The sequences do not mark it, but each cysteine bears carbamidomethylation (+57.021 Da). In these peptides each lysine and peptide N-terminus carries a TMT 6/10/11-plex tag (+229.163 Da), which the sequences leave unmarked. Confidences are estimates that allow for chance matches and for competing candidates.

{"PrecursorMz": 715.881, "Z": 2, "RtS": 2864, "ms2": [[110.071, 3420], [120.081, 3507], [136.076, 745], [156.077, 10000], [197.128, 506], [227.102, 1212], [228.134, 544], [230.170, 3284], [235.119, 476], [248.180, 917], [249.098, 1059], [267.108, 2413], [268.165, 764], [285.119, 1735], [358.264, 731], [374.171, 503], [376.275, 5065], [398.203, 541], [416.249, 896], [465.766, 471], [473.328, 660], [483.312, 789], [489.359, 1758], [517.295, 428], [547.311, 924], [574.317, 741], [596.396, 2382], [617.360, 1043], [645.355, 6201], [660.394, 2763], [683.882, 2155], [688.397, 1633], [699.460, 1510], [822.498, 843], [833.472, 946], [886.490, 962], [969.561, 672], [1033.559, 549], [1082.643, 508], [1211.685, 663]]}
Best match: M[Oxidation]VALPEFLEH
Chance of being right: 0.99
Runners-up: nothing close
Formula: C63[13C]4H104N13[15N]O18S; Monoisotopic mass: 1429.7478 Da; Explained intensity: 58%; Bonds covered: 6 of 9; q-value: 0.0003; Protein: ABC transporter ATP-binding protein (DQK91_04925, A0A6P1ZK92); Organism: Oceanidesulfovibrio marinus; Measured neutral mass: 1429.747 Da; Cleavage: one end was not made by the enzyme; Order not shown by the fragments: M1-A3, P5-E6
Ion assignments:
mz,ion
110.071,Imm-H
120.081,Imm-F
156.077,y1
227.102,int. PE
230.170,intact tag
267.108,y2-H2O
285.119,y2
374.171,int. PEF
398.203,y3
483.312,b3-CH4SO
547.311,b3
596.396,b4-CH4SO
660.394,b4
683.882,p-CH4SO++
886.490,b6
969.561,b7-CH4SO
1033.559,b7
1082.643,b8-CH4SO
1211.685,b9-CH4SO

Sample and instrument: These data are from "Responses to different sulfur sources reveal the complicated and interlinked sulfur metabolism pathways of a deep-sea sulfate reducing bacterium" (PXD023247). Sample from Oceanidesulfovibrio marinus. Sample details: run type: fraction series; strain: CS1; material: cells. The enzyme used for digestion was trypsin. The instrument in this experiment was Q Exactive Plus; ions were fragmented by HCD.